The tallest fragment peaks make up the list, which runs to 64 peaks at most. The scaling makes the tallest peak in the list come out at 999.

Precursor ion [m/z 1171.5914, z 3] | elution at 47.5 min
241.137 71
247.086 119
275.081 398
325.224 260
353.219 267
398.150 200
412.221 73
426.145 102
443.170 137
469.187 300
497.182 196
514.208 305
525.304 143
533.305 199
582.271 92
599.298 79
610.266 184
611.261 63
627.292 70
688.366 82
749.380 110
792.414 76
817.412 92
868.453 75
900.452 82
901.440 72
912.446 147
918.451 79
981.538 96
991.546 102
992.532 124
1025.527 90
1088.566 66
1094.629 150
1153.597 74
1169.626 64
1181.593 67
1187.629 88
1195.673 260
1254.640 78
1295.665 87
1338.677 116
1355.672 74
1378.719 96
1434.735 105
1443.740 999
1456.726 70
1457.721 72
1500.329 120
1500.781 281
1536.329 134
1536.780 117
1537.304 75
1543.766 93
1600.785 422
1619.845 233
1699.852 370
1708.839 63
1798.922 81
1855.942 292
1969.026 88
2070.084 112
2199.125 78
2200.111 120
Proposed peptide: (+57.02)-GC(+57.02)PAALPLSNLYETLGVVGSTTTQLYTDRTEK, 0.75
Ion assignments: 247.09 [a2+]; 275.08 [b2+]; 353.22 [internal-PAAL]; 412.22 [internal-PLSN]; 443.17 [b4+]; 514.21 [b5+]; 525.30 [internal-PLSNL]; 533.31 [y4+]; 599.30 [a6+]; 627.29 [b6+]; 688.37 [internal-PLSNLY]; 749.38 [y6+]; 912.45 [y7+]; 1025.53 [y8+]; 1181.59 [y21++]; 1254.64 [y10+]; 1338.68 [y24++]; 1355.67 [y11+]; 1434.74 [y26-H2O++]; 1443.74 [y26++]; 1456.73 [y12+]; 1457.72 [y12+ isotope]; 1543.77 [y13+]; 1600.79 [y14+]; 1619.85 [y30++]; 1699.85 [y15+]; 1798.92 [y16+]; 1855.94 [y17+]; 1969.03 [y18+]; 2070.08 [y19+]; 2199.13 [y20+]; 2200.11 [y20+ isotope]

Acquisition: The sample is from Sus scrofa domesticus. Sample details: material: decellularized heart extracellular matrix hydrogel. The protease here was trypsin. Spectra were acquired by HCD fragmentation; the instrument was Q Exactive HF.